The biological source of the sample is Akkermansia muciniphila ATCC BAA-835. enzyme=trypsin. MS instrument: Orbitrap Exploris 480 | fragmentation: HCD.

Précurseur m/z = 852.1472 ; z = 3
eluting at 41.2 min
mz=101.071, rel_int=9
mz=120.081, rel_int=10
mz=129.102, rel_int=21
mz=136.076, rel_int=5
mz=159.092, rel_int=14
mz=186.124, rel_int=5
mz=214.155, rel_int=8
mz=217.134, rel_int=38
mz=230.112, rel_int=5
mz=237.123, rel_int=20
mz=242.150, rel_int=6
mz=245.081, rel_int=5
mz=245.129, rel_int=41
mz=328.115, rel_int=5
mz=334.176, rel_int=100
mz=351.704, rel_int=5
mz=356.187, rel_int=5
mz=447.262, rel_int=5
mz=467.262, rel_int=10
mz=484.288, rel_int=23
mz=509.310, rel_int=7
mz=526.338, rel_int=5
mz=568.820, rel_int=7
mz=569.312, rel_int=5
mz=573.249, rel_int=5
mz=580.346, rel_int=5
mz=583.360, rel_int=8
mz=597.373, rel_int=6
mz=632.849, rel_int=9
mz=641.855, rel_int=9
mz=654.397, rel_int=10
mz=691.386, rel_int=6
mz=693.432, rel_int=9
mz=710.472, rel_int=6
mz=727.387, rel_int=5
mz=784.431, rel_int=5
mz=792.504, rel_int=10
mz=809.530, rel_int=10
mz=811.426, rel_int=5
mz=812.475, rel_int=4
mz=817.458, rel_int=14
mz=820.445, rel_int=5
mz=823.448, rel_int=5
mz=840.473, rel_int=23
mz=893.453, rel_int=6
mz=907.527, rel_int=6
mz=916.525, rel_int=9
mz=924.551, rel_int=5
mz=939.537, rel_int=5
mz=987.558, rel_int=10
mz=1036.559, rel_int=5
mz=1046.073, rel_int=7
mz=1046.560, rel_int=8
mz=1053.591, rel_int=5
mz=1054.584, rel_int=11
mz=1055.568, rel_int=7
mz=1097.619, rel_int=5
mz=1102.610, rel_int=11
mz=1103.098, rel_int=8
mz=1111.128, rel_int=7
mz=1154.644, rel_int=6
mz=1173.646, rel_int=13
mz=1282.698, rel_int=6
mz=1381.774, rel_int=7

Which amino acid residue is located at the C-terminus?
Residue: alanine (A).

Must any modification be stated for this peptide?
Modifications to report: none.

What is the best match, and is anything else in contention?
QLGKVALVDETQVWAVKQNLPFA
Confidence: 90%

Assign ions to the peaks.
* 101.071 = a1
* 120.081 = imm. F
* 159.092 = imm. W
* 186.124 = int(GK)
* 214.155 = a2
* 217.134 = int(PF-CO)
* 230.112 = int(TQ)
* 237.123 = y2
* 242.150 = b2
* 245.129 = int(PF)
* 334.176 = y3
* 447.262 = y4
* 484.288 = int(KQNL)
* 509.310 = b5-NH3
* 526.338 = b5
* 568.820 = b11-H2O^2
* 569.312 = b11-NH3^2
* 580.346 = b6-NH3
* 597.373 = b6
* 632.849 = b12-H2O^2
* 641.855 = b12^2
* 691.386 = b13^2
* 693.432 = b7-NH3
* 784.431 = b14^2
* 792.504 = b8-NH3
* 809.530 = b8
* 811.426 = b15-NH3^2
* 817.458 = y7
* 907.527 = b9-NH3
* 916.525 = y8
* 924.551 = b9
* 987.558 = y9
* 1036.559 = b10-NH3
* 1046.073 = b19-NH3^2
* 1053.591 = b10
* 1054.584 = b19^2
* 1055.568 = y19-H2O^2
* 1102.610 = b20-NH3^2
* 1111.128 = b20^2
* 1154.644 = b11
* 1173.646 = y10
* 1282.698 = b12
* 1381.774 = b13

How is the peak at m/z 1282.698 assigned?
For m/z 1282.698, the assignment is b12: the first 12 residues (QLGKVALVDETQ), charge 1+.

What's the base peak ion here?
That peak, m/z 334.176, is y3: the last 3 residues (PFA), charge 1+.

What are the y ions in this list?
y2, y3, y4, y7, y8, y9 and y10.